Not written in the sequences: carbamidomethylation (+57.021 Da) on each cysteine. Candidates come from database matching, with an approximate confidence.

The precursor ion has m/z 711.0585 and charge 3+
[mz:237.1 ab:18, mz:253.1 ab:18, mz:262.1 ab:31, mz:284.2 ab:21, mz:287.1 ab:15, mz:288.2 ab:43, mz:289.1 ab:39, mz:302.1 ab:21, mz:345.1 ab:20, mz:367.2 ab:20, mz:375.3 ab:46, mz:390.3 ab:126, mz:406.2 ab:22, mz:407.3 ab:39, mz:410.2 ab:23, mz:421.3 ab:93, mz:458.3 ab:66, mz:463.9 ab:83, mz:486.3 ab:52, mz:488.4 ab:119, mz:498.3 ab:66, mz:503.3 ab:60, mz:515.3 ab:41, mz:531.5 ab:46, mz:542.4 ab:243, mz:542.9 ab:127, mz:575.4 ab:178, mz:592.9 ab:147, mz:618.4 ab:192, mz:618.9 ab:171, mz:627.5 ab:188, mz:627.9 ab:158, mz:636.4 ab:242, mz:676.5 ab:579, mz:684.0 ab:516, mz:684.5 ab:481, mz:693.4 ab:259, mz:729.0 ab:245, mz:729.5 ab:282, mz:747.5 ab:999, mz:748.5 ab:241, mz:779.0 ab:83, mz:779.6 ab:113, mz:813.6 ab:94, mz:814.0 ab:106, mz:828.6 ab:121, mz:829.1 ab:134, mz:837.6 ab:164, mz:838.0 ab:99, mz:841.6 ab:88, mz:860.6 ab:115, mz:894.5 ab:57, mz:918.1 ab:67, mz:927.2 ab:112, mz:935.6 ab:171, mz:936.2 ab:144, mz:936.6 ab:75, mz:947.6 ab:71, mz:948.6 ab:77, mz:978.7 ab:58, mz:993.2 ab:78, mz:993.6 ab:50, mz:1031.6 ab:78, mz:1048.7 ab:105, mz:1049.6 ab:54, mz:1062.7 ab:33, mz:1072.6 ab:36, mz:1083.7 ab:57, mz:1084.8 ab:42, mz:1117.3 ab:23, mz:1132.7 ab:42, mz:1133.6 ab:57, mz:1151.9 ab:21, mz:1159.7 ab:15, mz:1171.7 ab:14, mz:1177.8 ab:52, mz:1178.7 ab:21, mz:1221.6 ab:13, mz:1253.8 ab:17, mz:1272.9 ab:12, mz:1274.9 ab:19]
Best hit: SAADILNRLETSLATSILDK - 0.99
Modified residues: none; Formula: C91H159N25O33; Calculated monoisotopic mass: 2130.1532 Da; Share of listed intensity explained: 59%; From protein: Flagellar motor switch protein FliG (BAE27_04705, A0A1E7YPB6); Residues: 203-222; Protein's organism: Acidithiobacillus caldus; Observed mass: 2130.154 Da
Fragment ions:
* 262.1 = y2
* 375.3 = y3
* 421.3 = b8(2+)
* 458.3 = b5
* 488.4 = y4
* 542.4 = b10(2+)
* 575.4 = y5
* 592.9 = b11(2+)
* 627.5 = b12-H2O(2+)
* 636.4 = b12(2+)
* 676.5 = y6
* 684.0 = b13-H2O(2+)
* 729.5 = y7-H2O
* 747.5 = y7
* 748.5 = y7 isotope
* 779.0 = b15(2+)
* 813.6 = b16-H2O(2+) or a8
* 828.6 = y15-H2O(2+)
* 837.6 = y15(2+)
* 841.6 = b8
* 860.6 = y8
* 935.6 = b18(2+)
* 947.6 = y9
* 993.2 = b19(2+)
* 1031.6 = y10-NH3
* 1048.7 = y10
* 1049.6 = y10 isotope
* 1083.7 = b10
* 1084.8 = b10 isotope
* 1177.8 = y11
* 1178.7 = y11 isotope

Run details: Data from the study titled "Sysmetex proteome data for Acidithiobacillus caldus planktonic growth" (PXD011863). Source species: Acidithiobacillus caldus. Sample details: material: planktonic cells. Digested with trypsin. These spectra were measured on LTQ Orbitrap Elite. Fragment tolerance: 0.5 m/z.